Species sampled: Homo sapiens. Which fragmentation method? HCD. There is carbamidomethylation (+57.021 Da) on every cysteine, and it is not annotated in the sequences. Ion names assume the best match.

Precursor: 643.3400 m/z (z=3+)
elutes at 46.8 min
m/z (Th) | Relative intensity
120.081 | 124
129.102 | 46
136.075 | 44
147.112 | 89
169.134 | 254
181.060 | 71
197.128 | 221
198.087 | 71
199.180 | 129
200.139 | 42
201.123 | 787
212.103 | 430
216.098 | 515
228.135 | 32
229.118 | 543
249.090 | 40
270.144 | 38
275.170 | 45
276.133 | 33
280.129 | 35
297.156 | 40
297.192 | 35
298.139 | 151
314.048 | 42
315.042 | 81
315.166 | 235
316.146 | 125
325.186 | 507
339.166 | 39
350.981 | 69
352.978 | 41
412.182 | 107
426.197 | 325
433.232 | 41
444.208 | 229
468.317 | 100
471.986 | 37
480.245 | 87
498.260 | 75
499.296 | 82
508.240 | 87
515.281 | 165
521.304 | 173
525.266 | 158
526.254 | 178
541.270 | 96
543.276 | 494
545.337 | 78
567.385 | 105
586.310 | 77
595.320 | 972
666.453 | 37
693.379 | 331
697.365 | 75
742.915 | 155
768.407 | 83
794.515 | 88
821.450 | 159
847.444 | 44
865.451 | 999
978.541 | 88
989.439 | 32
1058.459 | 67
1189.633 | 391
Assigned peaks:
147.112,y1
275.170,y3
541.270,y5
697.365,y7
768.407,y8
865.451,y9
433.232,y9²⁺
978.541,y10
1189.633,y12
595.320,y12²⁺
693.379,y14²⁺
742.915,y15²⁺
229.118,b2
316.146,b3
444.208,b4
543.276,b5
129.102,y1-H2O
847.444,y9-H2O
586.310,y12-H2O²⁺
298.139,b3-H2O
426.197,b4-H2O
525.266,b5-H2O
526.254,b5-NH3
201.123,a2
515.281,a5
169.134,internal VP-CO
197.128,internal VP
198.087,internal SQ-H2O
200.139,internal QV-CO
212.103,internal PN
216.098,internal SQ
228.135,internal QV
297.156,internal SQV-H2O
315.166,internal SQV
325.186,internal QVP
521.304,internal PVPNL
Likeliest peptide: DLSQVPVPNLPAGVHEAGK [fairly confident]
PTMs: none | Molecular formula: C85H138N24O27 | Error: -9.4 ppm | Bonds covered: 12 of 18 | Source protein: Aryl hydrocarbon receptor nuclear translocator 2 (ARNT2, Q9HBZ2) | Organism: Homo sapiens | Measured neutral mass: 1926.998 Da | Order not shown by the fragments: D1-L2, P6-V7, P8-N9, G13-V14, H15-E16, A17-G18